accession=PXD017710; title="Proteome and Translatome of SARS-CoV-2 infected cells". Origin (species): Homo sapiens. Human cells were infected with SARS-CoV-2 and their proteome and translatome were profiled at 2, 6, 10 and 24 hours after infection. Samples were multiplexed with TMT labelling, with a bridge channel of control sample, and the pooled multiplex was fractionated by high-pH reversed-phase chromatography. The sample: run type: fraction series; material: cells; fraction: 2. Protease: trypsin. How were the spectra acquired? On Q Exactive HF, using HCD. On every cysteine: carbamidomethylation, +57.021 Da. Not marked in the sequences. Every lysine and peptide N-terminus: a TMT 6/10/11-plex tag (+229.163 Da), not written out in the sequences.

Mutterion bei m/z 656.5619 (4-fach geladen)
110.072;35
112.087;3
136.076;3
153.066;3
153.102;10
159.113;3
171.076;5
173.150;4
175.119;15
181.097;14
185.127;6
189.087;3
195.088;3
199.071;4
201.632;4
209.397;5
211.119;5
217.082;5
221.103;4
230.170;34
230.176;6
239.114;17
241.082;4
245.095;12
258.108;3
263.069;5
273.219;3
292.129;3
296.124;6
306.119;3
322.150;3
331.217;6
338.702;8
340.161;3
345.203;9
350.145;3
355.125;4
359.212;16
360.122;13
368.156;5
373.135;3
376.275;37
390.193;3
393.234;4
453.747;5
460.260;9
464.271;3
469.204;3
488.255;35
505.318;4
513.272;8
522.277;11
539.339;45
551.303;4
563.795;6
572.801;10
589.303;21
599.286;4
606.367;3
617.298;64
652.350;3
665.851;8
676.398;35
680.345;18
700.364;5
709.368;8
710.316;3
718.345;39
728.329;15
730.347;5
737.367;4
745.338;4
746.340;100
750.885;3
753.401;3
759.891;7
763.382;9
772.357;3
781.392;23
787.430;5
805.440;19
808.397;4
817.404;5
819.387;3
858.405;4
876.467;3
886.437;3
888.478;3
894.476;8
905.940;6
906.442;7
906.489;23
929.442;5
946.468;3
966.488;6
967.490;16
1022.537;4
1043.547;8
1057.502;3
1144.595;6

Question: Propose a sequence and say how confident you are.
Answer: EEEEPM[Oxidation]DTSSVTHTEHYK
Confidence: near certain, 99%

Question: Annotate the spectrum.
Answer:
* 746.34 = b4
* 617.30 = b3
* 539.34 = y2
* 718.35 = a4
* 376.28 = y1
* 110.07 = imm(H)
* 676.40 = y3
* 488.26 = b2
* 230.17 = whole tag
* 906.49 = y5
* 589.30 = a3
* 805.44 = y4
* 239.11 = int. TH
* 359.21 = b1
* 728.33 = b4-H2O
* 360.12 = int. PM[Oxidation]D
* 245.10 = int. PM[Oxidation]
* 522.28 = y6^2
* 572.80 = y7^2
* 460.26 = a2
* 1043.55 = y6
* 338.70 = y3^2
* 513.27 = y6-H2O^2
* 709.37 = y10^2
* 665.85 = y9^2
* 759.89 = y11^2
* 1144.60 = y7
* 331.22 = a1
* 563.80 = y7-H2O^2
* 787.43 = y4-H2O
* 817.40 = y12^2
* 217.08 = int. DT
* 211.12 = int. TH-CO
* 453.75 = y5^2
* 368.16 = int. HTE
* 171.08 = int. TS-H2O
* 263.07 = int. M[Oxidation]D
* 700.36 = y10-H2O^2
* 199.07 = int. DT-H2O
* 221.10 = int. TH-H2O
* 599.29 = b3-H2O
* 808.40 = y12-H2O^2
* 136.08 = imm(Y)
* 189.09 = int. TS
* 340.16 = int. THT
* 322.15 = int. THT-H2O
* 888.48 = y5-H2O
* 750.89 = y11-H2O^2
* 350.15 = int. HTE-H2O
* 469.20 = int. THTE